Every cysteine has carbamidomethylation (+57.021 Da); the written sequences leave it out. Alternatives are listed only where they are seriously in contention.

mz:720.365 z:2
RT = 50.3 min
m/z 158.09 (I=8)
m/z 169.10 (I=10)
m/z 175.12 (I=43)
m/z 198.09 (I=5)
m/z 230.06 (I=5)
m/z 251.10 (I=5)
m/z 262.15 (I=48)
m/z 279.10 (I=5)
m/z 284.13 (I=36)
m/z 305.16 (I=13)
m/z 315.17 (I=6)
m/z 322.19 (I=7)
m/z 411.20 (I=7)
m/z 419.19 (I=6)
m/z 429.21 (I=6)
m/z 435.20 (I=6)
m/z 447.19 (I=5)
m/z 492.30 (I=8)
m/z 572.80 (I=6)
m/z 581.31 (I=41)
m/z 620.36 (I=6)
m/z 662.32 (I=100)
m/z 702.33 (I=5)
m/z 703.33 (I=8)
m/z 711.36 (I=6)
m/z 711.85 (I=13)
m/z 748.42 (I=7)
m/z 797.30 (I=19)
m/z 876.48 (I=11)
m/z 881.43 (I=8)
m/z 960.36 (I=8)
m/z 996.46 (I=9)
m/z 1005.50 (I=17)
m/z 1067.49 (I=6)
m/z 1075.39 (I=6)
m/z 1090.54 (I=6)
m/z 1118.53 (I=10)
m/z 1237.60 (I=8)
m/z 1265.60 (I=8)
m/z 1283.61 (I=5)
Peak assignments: y(1) = 175.12; y(9)++ = 581.31; parent-NH3++ = 711.85; y(2)-NH3 = 305.16; y(7) = 876.48; b(9) = 1118.53; y(1)-NH3 = 158.09; y(4) = 492.30; a(10) = 1237.60; b(10) = 1265.60; y(6) = 748.42; y(2) = 322.19; y(9)-NH3++ = 572.80; a(9) = 1090.54; y(5) = 620.36; b(3) = 435.20; parent-H2O++ = 711.36; b(2) = 279.10; a(2) = 251.10
Candidate sequences:
1) YDREQQQGLFR [fairly confident]
Share of listed intensity explained: 40%; Observed mass: 1438.715 Da; Termini: one end was not made by the enzyme

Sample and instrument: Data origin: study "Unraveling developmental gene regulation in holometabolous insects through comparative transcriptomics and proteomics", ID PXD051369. Organism of origin: Bombyx mori. Sample details: material: whole animal; time: egg, freshly laid (white); stage: egg. The digestion used trypsin. Precursors were fragmented using HCD; instrument: Orbitrap Exploris 480.